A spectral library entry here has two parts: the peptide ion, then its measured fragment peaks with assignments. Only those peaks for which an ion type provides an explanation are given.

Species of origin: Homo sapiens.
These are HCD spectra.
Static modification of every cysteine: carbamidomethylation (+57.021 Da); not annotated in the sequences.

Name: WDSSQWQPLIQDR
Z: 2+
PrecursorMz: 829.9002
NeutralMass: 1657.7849
peak_mz: [101.072, 159.092, 175.119, 183.150, 211.145, 290.146, 302.114, 315.146, 389.146, 418.205, 531.290, 604.236, 741.427, 852.461, 869.486, 1055.567, 1183.625, 1270.659, 1357.691, 1472.717]
RelativeIntensity: [9, 30, 26, 6, 5, 5, 13, 7, 7, 21, 10, 7, 100, 8, 28, 32, 7, 6, 8, 6]
label: ["immonium Q", "immonium W", "y1", "internal PL-CO", "internal PL", "y2", "b2", "internal QW", "b3", "y3", "y4", "b5", "y6", "y7-NH3", "y7", "y8", "y9", "y10", "y11", "y12"]
Confidence: 99%